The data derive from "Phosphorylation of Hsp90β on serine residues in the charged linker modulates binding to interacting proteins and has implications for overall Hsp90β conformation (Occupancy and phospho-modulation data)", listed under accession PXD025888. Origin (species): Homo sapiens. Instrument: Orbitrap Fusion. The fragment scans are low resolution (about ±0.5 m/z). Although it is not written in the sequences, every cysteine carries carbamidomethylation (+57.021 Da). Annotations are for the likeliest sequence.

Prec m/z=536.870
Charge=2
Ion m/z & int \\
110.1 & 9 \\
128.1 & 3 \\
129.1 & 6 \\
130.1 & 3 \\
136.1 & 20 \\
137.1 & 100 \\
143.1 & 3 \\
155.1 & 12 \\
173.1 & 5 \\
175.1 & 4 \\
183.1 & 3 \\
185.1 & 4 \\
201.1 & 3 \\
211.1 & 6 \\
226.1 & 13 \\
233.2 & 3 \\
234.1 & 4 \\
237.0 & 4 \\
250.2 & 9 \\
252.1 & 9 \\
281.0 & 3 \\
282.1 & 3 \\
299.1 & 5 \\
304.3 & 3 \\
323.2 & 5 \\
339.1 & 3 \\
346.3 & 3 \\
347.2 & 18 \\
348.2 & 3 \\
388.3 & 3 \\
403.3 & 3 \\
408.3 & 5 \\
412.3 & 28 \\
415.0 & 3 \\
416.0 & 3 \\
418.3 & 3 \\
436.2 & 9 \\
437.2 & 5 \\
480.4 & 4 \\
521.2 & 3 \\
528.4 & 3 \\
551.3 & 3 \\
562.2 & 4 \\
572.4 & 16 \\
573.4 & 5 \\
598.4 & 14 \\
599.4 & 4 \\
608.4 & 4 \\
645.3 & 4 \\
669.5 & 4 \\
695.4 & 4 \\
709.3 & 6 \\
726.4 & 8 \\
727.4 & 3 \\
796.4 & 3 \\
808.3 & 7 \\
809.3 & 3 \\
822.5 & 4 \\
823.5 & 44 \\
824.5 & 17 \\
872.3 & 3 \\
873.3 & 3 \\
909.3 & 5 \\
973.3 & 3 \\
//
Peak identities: 137.1 -> y1-18, 155.1 -> y1, 233.2 -> b2-17, 234.1 -> y2-18, 250.2 -> b2, 252.1 -> y2, 347.2 -> b3, 388.3 -> y3, 412.3 -> y8^2, 572.4 -> b6, 573.4 -> b6 isotope, 598.4 -> y5, 599.4 -> y5 isotope, 669.5 -> y6, 726.4 -> y7, 727.4 -> y7 isotope, 823.5 -> y8, 824.5 -> y8 isotope
Peptide matches:
  LK[+8.0142]PGAPLK[+8.0142]PK[+8.0142] (prob. 0.99)
Modifications: a heavy SILAC label on K2, a heavy SILAC label on K8 and a heavy SILAC label on K10
Bonds covered: 8 of 9
Source protein: Filamin-B (FLNB, O75369)
Position in protein: 242-251
Measured neutral mass: 1071.725 Da